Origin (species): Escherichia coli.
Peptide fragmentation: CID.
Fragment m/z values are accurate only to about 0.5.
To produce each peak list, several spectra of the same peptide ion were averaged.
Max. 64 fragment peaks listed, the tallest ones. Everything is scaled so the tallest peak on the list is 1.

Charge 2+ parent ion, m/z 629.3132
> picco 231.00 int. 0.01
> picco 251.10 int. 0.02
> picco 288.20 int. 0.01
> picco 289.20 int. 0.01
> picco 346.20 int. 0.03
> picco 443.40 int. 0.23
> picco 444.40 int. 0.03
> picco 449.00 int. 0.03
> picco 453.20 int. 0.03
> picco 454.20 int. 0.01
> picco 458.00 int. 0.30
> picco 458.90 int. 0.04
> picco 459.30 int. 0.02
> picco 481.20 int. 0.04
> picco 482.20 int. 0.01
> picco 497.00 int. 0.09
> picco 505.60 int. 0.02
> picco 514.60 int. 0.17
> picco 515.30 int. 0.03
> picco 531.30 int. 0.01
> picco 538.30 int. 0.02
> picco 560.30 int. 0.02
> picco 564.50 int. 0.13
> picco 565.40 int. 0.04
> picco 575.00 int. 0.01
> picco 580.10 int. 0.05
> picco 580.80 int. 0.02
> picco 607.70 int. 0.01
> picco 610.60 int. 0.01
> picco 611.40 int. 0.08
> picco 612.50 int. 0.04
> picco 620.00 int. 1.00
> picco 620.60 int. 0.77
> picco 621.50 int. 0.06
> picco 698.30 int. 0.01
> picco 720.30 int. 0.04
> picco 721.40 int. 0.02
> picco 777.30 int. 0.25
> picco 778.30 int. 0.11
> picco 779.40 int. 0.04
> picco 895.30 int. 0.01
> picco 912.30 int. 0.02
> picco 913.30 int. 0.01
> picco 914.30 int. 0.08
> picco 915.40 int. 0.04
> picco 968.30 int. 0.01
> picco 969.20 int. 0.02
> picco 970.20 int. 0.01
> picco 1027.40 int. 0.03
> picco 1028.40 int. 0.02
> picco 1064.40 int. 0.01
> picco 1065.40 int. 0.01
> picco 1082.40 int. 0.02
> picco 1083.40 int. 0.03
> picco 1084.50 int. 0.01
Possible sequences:
1) VMLHGC[Carbamidomethyl]TIGNR	0.99
Chemical formula: C51H88N18O15S2 | Calculated mass: 1256.6118 Da
Labelled peaks: 346.20 [y3], 453.20 [a4], 458.00 [y8 2+], 459.30 [y4], 481.20 [b4], 482.20 [b4 M+1], 514.60 [y9 2+], 560.30 [y5], 620.00 [parent-H2O 2+], 720.30 [y6], 721.40 [y6 M+1], 777.30 [y7], 778.30 [y7 M+1], 914.30 [y8], 915.40 [y8 M+1], 1027.40 [y9], 1028.40 [y9 M+1], 1083.40 [b10], 1084.50 [b10 M+1]